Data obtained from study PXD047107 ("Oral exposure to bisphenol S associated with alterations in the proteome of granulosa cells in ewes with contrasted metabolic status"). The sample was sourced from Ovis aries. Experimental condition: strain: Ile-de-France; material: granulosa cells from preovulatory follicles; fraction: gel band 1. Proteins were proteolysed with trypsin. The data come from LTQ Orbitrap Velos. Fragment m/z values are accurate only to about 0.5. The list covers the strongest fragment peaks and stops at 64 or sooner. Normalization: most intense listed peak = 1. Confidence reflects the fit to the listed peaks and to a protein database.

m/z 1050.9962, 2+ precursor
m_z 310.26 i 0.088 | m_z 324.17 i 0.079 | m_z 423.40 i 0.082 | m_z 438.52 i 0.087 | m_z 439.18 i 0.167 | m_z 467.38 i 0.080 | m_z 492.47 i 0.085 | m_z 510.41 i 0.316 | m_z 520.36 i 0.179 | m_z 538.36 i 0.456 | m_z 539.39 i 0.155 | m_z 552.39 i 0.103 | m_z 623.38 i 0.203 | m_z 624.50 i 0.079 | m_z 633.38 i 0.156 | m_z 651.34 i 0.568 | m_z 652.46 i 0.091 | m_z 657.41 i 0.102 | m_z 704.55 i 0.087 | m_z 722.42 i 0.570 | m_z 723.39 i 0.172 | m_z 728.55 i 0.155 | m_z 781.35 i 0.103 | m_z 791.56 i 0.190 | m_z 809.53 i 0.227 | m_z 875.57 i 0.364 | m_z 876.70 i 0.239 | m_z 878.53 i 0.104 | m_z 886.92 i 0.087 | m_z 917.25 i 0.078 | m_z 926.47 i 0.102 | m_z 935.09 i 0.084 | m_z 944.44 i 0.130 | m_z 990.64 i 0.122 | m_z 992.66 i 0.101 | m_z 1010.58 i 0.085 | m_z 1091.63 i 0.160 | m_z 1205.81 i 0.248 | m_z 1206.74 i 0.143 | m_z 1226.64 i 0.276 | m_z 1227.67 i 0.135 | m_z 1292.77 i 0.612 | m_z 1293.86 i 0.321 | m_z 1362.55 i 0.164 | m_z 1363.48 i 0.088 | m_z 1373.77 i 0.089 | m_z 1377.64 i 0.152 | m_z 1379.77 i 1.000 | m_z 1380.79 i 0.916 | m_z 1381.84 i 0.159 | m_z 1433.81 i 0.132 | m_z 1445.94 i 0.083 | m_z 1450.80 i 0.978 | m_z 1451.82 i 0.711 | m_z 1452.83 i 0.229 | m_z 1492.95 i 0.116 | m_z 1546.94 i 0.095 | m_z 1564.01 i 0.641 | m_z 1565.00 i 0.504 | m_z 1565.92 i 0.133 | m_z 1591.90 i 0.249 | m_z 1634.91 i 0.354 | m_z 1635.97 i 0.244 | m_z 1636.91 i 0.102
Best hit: VDDHALASSNTDFAFSLYK, probability 99%
Formula: C94H137N23O32
Explained intensity: 85%
Peak assignments: 1379.77 y12, 1450.80 y13, 1380.79 y12+i, 1451.82 y13+i, 1564.01 y14, 1292.77 y11, 722.42 b7, 651.34 b6, 1565.00 y14+i, 538.36 b5, 875.57 y7, 1634.91 y15, 1293.86 y11+i, 510.41 y4, 1226.64 b12, 1591.90 b15, 1205.81 y10, 1635.97 y15+i, 876.70 y7+i, 809.53 b8, 623.38 a6, 791.56 b8-H2O, 520.36 b5-H2O, 723.39 b7+i, 1091.63 y9, 633.38 b6-H2O, 539.39 b5+i, 728.55 y6, 1206.74 y10+i, 1227.67 b12+i, 1433.81 y13-NH3, 990.64 y8, 878.53 b9-H2O, 657.41 y5, 992.66 y18-H2O²⁺ or b10-H2O, 1546.94 y14-NH3, 652.46 b6+i, 1373.77 b13, 310.26 y2, 704.55 b7-H2O, 492.47 y4-H2O, 1010.58 b10, 935.09 y17-H2O²⁺, 423.40 y3, 467.38 b4